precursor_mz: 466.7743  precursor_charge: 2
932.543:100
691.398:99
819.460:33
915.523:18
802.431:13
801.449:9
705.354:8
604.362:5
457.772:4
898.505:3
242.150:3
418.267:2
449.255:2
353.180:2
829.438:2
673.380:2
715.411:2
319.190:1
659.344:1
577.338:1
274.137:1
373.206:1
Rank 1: LQSK(+58.01)VTAK, probability 75%; else another sequence or form, probability 25%
Measured neutral mass: 931.534 Da
Fragment ions: 242.150 -> b(2), 373.206 -> int(SK(+58.01)V), 418.267 -> y(4), 457.772 -> precursor-H2O++, 604.362 -> y(5), 673.380 -> y(6)-H2O, 691.398 -> y(6), 801.449 -> y(7)-H2O, 802.431 -> y(7)-NH3, 819.460 -> y(7), 932.543 -> precursor

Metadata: The sample derives from Mus musculus. Sample details: material: kidney. Cleavage enzyme: trypsin. Acquisition was done on timsTOF Pro. Fragment m/z values are singly charged equivalents where a charge could be assigned, and as recorded otherwise.